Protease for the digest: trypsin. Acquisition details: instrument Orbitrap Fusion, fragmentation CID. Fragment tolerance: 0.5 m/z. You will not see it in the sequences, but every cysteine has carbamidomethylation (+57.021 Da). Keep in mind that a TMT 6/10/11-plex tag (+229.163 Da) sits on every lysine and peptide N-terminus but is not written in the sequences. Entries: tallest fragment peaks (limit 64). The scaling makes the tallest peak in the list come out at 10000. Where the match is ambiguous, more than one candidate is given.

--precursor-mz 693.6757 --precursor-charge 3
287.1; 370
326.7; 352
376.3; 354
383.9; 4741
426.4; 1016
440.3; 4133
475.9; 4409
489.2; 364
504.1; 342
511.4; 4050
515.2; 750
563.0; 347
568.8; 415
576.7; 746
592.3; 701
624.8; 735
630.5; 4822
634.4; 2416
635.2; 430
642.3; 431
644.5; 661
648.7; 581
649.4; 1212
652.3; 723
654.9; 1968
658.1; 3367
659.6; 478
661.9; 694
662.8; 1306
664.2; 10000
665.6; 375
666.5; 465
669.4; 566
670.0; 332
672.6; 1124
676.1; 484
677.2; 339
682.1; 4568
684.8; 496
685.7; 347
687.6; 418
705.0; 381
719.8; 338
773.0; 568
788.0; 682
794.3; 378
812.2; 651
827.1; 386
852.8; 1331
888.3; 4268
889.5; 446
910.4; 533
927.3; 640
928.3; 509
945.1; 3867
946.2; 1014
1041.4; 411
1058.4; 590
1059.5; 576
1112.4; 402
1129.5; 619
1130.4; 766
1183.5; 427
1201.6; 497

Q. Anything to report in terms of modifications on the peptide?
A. The answer is no.

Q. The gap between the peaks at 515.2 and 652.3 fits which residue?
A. Gap 137.1: histidine (H), residue mass 137.1.

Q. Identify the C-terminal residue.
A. It is alanine (A).

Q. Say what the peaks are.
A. y4 = 376.3; y6 +HE = 642.3; y9 +DGL = 927.3; y10 +M = 1058.4; y11 +A = 1129.5; b3 +VGE = 515.2; b4 +H = 652.3; b5^2 +N = 383.9; b6^2 +L = 440.3; b7^2 +A = 475.9; b8^2 +A = 511.4; b11^2 +MDG = 662.8; b13^2 +LH = 788.0; b14^2 +E = 852.8; b15^2 +A = 888.3; b16^2 +N = 945.1; b16^3 = 630.5; b17^3 +T = 664.2; y3-H2O = 287.1; b10^2 or b4-H2O = 634.4

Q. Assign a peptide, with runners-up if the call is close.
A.
* VGEHNLAAMDGLHEANTA (almost certain, 99%)

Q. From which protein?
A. Hydroxylamine reductase (PAPYR_368, A0ABQ8UW65), residues 192 to 209; it is shared, with other genes numbering 2.

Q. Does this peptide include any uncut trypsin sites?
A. No missed sites.

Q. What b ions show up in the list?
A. b3, b4, b5, b6, b7, b8, b11, b13, b14, b15, b16 and b17.

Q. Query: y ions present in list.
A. y4, y6, y9, y10 and y11.